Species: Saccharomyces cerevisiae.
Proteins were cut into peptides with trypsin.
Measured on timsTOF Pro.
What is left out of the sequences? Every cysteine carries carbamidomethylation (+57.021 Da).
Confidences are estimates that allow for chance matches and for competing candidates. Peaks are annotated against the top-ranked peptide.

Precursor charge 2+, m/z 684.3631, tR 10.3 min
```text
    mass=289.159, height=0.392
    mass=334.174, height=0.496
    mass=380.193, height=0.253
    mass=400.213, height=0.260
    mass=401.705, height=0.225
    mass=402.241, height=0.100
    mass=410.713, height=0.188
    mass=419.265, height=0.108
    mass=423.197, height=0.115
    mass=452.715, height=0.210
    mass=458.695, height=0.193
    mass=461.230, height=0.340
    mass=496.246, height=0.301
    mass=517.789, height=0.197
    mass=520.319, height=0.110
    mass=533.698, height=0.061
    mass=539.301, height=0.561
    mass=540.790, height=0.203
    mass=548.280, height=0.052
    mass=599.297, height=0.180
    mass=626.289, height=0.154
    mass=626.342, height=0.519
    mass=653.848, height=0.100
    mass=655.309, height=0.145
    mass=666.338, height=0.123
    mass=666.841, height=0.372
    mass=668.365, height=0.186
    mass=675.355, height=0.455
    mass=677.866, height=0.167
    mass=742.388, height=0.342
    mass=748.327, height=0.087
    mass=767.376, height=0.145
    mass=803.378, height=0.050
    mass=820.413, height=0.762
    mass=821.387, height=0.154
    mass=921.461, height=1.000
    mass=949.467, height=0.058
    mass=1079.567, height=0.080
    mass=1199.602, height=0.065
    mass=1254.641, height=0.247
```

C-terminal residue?
Arginine, written R.

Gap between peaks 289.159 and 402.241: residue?
That is a gap of 113.082, so it matches leucine or isoleucine (L/I) (residue mass 113.084).

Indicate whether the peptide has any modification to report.
Modifications to report: none.

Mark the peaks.
- 289.159: y3+
- 402.241: y4+
- 539.301: y5+
- 626.342: y6+
- 820.413: y8+
- 410.713: y8++
- 921.461: y9+
- 461.230: y9++
- 599.297: y11++
- 334.174: b3+
- 742.388: b7+
- 1079.567: b10+
- 666.338: y7-NH3+
- 803.378: y8-NH3+
- 401.705: y8-H2O++
- 452.715: y9-NH3++
- 675.355: p-H2O++

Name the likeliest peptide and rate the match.
GIYLTHGSHLGGR
ID confidence: 0.99

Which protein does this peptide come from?
Phospholipid-transporting ATPase accessory subunit LEM3 (LEM3, P42838), residues 358 to 370.

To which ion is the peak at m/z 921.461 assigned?
The peak at m/z 921.461 is the ion y9+, which here means the last 9 residues (THGSHLGGR), charge 1+.